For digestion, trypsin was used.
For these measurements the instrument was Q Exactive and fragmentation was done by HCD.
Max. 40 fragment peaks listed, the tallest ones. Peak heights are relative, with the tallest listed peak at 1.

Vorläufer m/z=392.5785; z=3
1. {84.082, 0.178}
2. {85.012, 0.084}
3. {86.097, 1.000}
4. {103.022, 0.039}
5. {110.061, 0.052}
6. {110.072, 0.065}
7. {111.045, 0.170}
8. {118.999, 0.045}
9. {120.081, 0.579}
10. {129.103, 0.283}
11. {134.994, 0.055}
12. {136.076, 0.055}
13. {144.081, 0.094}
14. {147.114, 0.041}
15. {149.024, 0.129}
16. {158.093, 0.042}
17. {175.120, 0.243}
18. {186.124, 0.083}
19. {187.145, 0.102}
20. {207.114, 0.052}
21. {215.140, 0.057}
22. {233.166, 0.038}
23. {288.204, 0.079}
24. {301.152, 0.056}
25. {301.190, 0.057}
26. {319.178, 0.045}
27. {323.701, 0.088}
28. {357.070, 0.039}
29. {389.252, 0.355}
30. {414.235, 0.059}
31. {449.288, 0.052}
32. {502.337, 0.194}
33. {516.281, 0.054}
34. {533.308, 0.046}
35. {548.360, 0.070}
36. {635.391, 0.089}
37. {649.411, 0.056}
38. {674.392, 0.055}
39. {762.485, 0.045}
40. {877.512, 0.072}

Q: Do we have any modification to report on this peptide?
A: No, nothing to report.

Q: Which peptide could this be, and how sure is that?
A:
1. IGKDLFITLR (firm)

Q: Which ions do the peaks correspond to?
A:
m/z 84.082: Imm-K-NH3
m/z 86.097: Imm-L/I
m/z 120.081: Imm-F
m/z 158.093: y(1)-NH3
m/z 175.120: y(1)
m/z 186.124: y(3)-H2O++
m/z 187.145: internal IT-CO
m/z 215.140: internal IT
m/z 288.204: y(2)
m/z 301.152: internal GKD
m/z 389.252: y(3)
m/z 414.235: b(4)
m/z 502.337: y(4)
m/z 649.411: y(5)
m/z 674.392: b(6)
m/z 762.485: y(6)
m/z 877.512: y(7)

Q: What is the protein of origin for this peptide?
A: Phosphoenolpyruvate carboxylase (ppcA, Q1PXR4, Kuenenia stuttgartiensis), residues 78 to 87.

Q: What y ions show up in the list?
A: y1, y2, y3, y4, y5, y6 and y7.

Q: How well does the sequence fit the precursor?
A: Against the calculated m/z of 392.5764, the error is +5.3 ppm.

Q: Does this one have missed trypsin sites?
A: missed=1; after K3.